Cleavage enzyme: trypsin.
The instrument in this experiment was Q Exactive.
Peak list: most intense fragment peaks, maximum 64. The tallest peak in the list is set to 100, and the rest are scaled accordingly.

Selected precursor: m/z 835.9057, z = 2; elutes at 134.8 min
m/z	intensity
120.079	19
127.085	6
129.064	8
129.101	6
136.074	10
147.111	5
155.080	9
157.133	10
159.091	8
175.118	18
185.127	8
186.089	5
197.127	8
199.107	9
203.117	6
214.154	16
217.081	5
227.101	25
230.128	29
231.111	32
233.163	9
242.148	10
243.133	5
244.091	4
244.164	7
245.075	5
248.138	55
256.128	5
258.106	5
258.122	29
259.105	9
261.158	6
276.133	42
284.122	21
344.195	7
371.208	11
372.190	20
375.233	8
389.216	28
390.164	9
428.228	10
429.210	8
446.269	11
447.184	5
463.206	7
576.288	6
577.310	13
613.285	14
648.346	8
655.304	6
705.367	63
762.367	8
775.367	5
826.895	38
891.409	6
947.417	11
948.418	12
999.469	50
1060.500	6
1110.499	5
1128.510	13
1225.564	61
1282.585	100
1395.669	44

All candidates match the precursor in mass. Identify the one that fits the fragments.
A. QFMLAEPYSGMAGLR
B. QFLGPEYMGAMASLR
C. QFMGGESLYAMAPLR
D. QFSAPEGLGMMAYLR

Option B. The number of matched b and y ions is 4 for A, 14 for B, 3 for C and 3 for D.

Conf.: almost certain, 99%
Peak annotations: y1 (175.118), y3 (375.233), y4 (446.269), y5 (577.310), y6 (648.346), y7 (705.367), y9 (999.469), y10 (1128.510), y11 (1225.564), y11++ (613.285), y12 (1282.585), y13 (1395.669), b2 (276.133), b3 (389.216), y10-H2O (1110.499), b2-H2O (258.122), b2-NH3 (259.105), b3-H2O (371.208), b3-NH3 (372.190), b4-H2O (428.228), b4-NH3 (429.210), b6-NH3 (655.304), b8-H2O (948.418), a2 (248.138), precursor-H2O++ (826.895), GP-CO internal (127.085), GA internal (129.064), GP internal (155.080), PE-CO internal (199.107), PE internal (227.101), FL-CO internal (233.163), FL internal (261.158), GPE internal (284.122), PEY internal (390.164), GPEY internal (447.184), imm. F (120.079), imm. Y (136.074)